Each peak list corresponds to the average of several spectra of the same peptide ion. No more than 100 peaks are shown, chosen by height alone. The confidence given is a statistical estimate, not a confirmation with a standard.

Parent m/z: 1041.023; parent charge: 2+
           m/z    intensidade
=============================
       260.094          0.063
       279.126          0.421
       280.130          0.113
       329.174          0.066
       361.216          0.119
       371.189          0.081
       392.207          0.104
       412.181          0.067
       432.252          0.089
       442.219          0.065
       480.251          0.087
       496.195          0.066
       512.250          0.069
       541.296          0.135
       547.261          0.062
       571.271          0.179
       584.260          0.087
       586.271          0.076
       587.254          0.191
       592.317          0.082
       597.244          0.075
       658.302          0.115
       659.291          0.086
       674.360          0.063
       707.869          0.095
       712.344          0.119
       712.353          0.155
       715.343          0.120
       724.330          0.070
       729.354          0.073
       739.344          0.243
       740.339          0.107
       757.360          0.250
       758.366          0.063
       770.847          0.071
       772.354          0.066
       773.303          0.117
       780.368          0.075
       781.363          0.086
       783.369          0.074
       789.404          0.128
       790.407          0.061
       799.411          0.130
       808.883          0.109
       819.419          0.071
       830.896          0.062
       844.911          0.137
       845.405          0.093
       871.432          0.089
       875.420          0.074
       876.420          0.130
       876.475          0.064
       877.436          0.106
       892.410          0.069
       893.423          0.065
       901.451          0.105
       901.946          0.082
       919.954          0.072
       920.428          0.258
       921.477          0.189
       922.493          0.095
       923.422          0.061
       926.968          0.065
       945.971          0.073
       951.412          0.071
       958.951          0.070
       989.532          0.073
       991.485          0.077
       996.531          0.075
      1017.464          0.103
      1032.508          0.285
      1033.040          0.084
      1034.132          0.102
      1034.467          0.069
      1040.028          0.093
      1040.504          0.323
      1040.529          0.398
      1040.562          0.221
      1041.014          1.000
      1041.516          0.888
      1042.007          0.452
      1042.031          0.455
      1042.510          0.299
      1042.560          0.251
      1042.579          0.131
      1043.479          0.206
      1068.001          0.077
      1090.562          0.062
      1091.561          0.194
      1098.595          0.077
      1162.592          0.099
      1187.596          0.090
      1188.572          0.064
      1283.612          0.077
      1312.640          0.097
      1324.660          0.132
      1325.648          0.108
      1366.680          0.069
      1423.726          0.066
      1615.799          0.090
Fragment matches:
mz,ion
361.22,y3
371.19,b3
432.25,y4
442.22,b4
571.27,b5
658.30,b6
674.36,y6
712.35,y13++
739.34,b7-H2O
740.34,b7-H2O isotope
757.36,b7
758.37,b7 isotope
772.35,y7-NH3
789.40,y7
790.41,y7 isotope
876.42,y8
877.44,y8 isotope
919.95,y17++
920.43,b8
989.53,y9
991.49,b9
1032.51,prec-NH3++
1041.01,prec++
1041.52,prec++ isotope
1042.01,prec++ 2nd isotope
1042.03,prec++ 2nd isotope
1042.51,prec++ 3rd isotope
1090.56,y10
1187.60,b11-H2O
1188.57,b11-NH3
1324.66,y12
1325.65,y12 isotope
1423.73,y13
Likeliest peptide: IEQAESVYATLSDELASVR
Chance of being right: 0.99
Other contenders: nothing close
Chemical formula: C89H145N23O34
Calculated mass: 2080.0324 Da
Bonds covered: 14 of 18
Residues whose order the peaks leave open: I1-E2, E14-L15, S17-R19

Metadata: Sample species: Zea mays. The method of fragmentation was CID.